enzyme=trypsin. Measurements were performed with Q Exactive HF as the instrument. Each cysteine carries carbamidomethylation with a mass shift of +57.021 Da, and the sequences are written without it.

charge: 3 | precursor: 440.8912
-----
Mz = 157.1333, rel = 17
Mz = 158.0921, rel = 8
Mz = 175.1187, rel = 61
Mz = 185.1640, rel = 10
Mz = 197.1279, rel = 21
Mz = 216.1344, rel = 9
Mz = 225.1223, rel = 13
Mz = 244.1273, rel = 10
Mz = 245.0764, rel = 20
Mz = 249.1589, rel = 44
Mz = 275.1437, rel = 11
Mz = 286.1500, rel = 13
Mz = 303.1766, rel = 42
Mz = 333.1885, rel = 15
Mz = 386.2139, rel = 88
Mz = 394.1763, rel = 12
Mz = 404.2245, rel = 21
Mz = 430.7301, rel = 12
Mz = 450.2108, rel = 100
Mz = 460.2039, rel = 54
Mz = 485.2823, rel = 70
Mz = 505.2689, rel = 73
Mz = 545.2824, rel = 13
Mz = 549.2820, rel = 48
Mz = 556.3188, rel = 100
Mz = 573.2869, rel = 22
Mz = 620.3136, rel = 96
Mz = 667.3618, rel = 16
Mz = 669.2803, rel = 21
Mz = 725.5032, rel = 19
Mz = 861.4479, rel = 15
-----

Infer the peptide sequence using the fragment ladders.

The 3+ precursor at m/z 440.8912 corresponds to a neutral mass of 1319.652 Da.

y ladder, starting at 19.018 for water plus a proton, read from the C-terminus:
y1 175.1187: +156.1009 = R
y2 303.1766: +128.0579 = Q
y3 450.2108: +147.0342 = M(+15.99)
y4 549.2820: +99.0712 = V
y5 620.3136: +71.0316 = A
y7 861.4479: +241.1343 = a mass that would fit L/I + Q
What is left from the last y ion to MH+: 459.21 = a gap that this step does not resolve

b series (read from the N-terminus; start 1.007, a proton):
b2 216.1344: +215.1271 = a mass that would fit K + S
b4 460.2039: +244.0695 = a mass that would fit D + E, or M(+15.99) + P
b5 573.2869: +113.0830 = L/I

b 573.2869 plus y 620.3136 differs from the neutral mass plus two protons by 128.07 = Q

What the steps support is (215.1271 Da)(244.0695 Da)LQAVM[+15.9949]QR; they leave the rest open. Any L could be I.

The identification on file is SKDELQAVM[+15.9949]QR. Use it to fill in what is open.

SK weighs 215.127, for the gap of 215.1271.
DE weighs 244.070, for the gap of 244.0695.
The peptide's calculated mass is 1319.650 Da.

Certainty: confident, 99%
Peak identities:
158.0921	y1-NH3
175.1187	y1
216.1344	b2
244.1273	KD internal
245.0764	DE internal
275.1437	y4²⁺
286.1500	y2-NH3
303.1766	y2
386.2139	y3-CH4SO
450.2108	y3
460.2039	b4
485.2823	y4-CH4SO
549.2820	y4
556.3188	y5-CH4SO
573.2869	b5
620.3136	y5
861.4479	y7